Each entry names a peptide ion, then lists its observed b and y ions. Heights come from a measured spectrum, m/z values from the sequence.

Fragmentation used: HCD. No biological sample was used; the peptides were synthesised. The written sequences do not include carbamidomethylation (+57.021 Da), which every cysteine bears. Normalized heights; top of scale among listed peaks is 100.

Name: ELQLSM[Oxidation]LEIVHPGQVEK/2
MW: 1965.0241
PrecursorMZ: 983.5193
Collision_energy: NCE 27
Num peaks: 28
147.113 6 y1
243.134 6 b2
276.155 6 y2
371.193 47 b3
375.224 9 y3
484.277 12 b4
560.304 6 y5
571.309 6 b5
657.357 100 y6
718.344 6 b6
741.885 15 y13²⁺
794.416 53 y7
798.427 18 y14²⁺
831.428 9 b7
862.456 15 y15²⁺
893.484 29 y8
918.998 3 y16²⁺
960.471 9 b8
1006.568 29 y9
1073.555 9 b9
1135.611 29 y10
1172.623 9 b10
1248.695 24 y11
1309.682 18 b11
1395.730 12 y12
1482.762 26 y13
1591.815 3 b14
1595.846 9 y14

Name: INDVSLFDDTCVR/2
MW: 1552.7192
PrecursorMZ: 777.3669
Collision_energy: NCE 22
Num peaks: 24
175.119 5 y1
228.134 15 b2
274.187 2 y2
343.161 50 b3
434.218 4 y3
442.230 26 b4
529.262 9 b5
535.266 7 y4
606.290 2 y10²⁺
642.346 11 b6
650.293 10 y5
663.803 2 y11²⁺
720.825 6 y12²⁺
765.320 37 y6
789.414 5 b7
904.441 2 b8
912.388 72 y7
1019.468 1 b9
1025.472 33 y8
1112.504 100 y9
1120.516 2 b10
1211.573 13 y10
1326.599 25 y11
1440.642 3 y12

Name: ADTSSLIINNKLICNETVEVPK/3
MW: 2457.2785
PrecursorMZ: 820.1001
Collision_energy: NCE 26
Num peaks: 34
147.113 3 y1
187.071 10 b2
244.166 53 y2
288.119 12 b3
343.234 10 y3
375.151 3 b4
462.183 7 b5
472.277 8 y4
538.258 7 y9²⁺
571.345 3 y5
575.267 19 b6
579.312 2 b11²⁺
594.800 1 y10²⁺
635.854 2 b12²⁺
672.393 11 y6
688.351 14 b7
715.390 8 y12²⁺
772.411 10 y13²⁺
801.435 10 y7
829.433 45 y14²⁺
885.975 100 y15²⁺
915.478 12 y8
942.517 97 y16²⁺
999.059 38 y17²⁺
1042.575 37 y18²⁺
1075.509 29 y9
1086.091 24 y19²⁺
1136.615 12 y20²⁺
1157.616 4 b11
1188.593 14 y10
1194.128 1 y21²⁺
1270.700 9 b12
1301.677 11 y11
1383.784 5 b13

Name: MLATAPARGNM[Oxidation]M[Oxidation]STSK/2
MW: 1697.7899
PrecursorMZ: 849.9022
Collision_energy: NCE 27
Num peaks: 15
147.113 26 y1
234.145 60 y2
245.132 50 b2
316.169 31 b3
335.193 21 y3
422.225 19 y4
488.254 24 b5
606.279 29 y11²⁺
641.798 23 y12²⁺
692.321 52 y13²⁺
727.840 100 y14²⁺
812.445 17 b8
1211.551 78 y11
1383.635 22 y13
1465.660 16 b14

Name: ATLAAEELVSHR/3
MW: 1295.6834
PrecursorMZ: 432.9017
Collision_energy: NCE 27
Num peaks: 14
173.092 53 b2
175.119 22 y1
312.178 18 y2
370.706 14 y6²⁺
399.210 65 y3
435.227 17 y7²⁺
470.746 78 y8²⁺
498.278 53 y4
506.265 100 y9²⁺
562.807 55 y10²⁺
611.362 44 y5
740.405 30 y6
869.448 26 y7
940.485 34 y8

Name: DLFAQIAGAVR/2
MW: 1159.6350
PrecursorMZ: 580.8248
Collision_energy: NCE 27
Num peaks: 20
175.119 11 y1
229.118 62 b2
274.187 7 y2
345.224 6 y3
357.716 8 y7²⁺
376.187 56 b3
393.235 3 y8²⁺
402.246 50 y4
447.224 25 b4
466.769 25 y9²⁺
473.283 93 y5
523.311 1 y10²⁺
575.282 15 b5
586.367 72 y6
688.366 11 b6
714.426 82 y7
759.404 4 b7
785.463 100 y8
887.462 2 b9
932.531 44 y9

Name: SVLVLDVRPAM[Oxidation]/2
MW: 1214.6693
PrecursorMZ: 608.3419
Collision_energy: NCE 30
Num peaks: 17
166.053 3 y1
187.108 56 b2
300.192 86 b3
334.143 12 y3
399.260 24 b4
409.215 4 y7²⁺
490.244 14 y4
512.344 3 b5
515.292 3 y9²⁺
589.313 44 y5
627.371 2 b6
704.340 59 y6
817.424 100 y7
882.541 10 b8
916.492 42 y8
1029.576 22 y9
1050.631 1 b10

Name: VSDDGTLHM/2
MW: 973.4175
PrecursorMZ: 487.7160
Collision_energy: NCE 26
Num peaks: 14
150.058 2 y1
187.108 43 b2
287.117 18 y2
302.135 4 b3
394.666 1 y7²⁺
400.201 5 y3
413.190 3 b8²⁺
417.162 4 b4
438.182 5 y8²⁺
501.249 3 y4
558.270 18 y5
673.297 22 y6
788.324 81 y7
875.356 100 y8

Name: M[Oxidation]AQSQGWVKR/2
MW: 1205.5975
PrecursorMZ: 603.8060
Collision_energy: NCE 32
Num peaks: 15
175.119 35 y1
219.080 32 b2
303.214 25 y2
347.138 34 b3
402.282 24 y3
430.741 6 y7²⁺
434.170 4 b4
494.770 24 y8²⁺
530.288 17 y9²⁺
588.362 10 y4
645.383 56 y5
773.442 32 y6
860.474 100 y7
988.532 58 y8
1059.569 23 y9

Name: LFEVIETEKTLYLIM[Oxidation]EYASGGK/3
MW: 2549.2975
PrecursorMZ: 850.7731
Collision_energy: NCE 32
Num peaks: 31
147.113 8 y1
204.134 7 y2
261.156 100 y3
348.188 42 y4
390.202 71 b3
419.225 36 y5
429.687 6 y8²⁺
486.229 11 y9²⁺
489.271 34 b4
582.288 33 y6
595.819 5 b10²⁺
602.355 9 b5
711.331 35 y7
731.397 11 b6
858.366 73 y8
910.461 6 y16²⁺
961.488 6 b8
971.450 46 y9
974.982 16 y17²⁺
1031.524 25 y18²⁺
1081.058 7 y19²⁺
1084.534 29 y10
1145.582 18 y20²⁺
1190.630 19 b10
1247.598 35 y11
1303.714 10 b11
1360.682 7 y12
1461.729 16 y13
1466.778 8 b12
1579.862 5 b13
1589.824 4 y14

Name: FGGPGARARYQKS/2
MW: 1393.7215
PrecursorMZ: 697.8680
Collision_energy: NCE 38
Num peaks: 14
205.097 16 b2
234.145 15 y2
262.119 8 b3
362.203 3 y3
435.738 12 b9²⁺
487.230 3 b6
517.270 5 b10²⁺
525.267 4 y4
567.312 10 y10²⁺
581.299 7 b11²⁺
595.823 5 y11²⁺
624.334 10 y12²⁺
645.347 100 b12²⁺
752.405 11 y6

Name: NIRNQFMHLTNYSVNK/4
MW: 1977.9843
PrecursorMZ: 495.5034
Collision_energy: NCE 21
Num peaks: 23
147.113 2 y1
180.616 3 y3²⁺
224.132 7 y4²⁺
228.134 7 b2
261.156 17 y2
305.663 19 y5²⁺
313.672 2 b5²⁺
360.224 52 y3
387.206 2 b6²⁺
447.256 81 y4
521.256 2 b8²⁺
540.596 2 b13³⁺
577.798 6 b9²⁺
584.626 63 y14³⁺
603.800 14 y10²⁺
610.320 18 y5
622.321 18 y15³⁺
628.322 15 b10²⁺
677.335 40 y11²⁺
685.343 100 b11²⁺
724.362 5 y6
766.875 18 b12²⁺
810.391 2 b13²⁺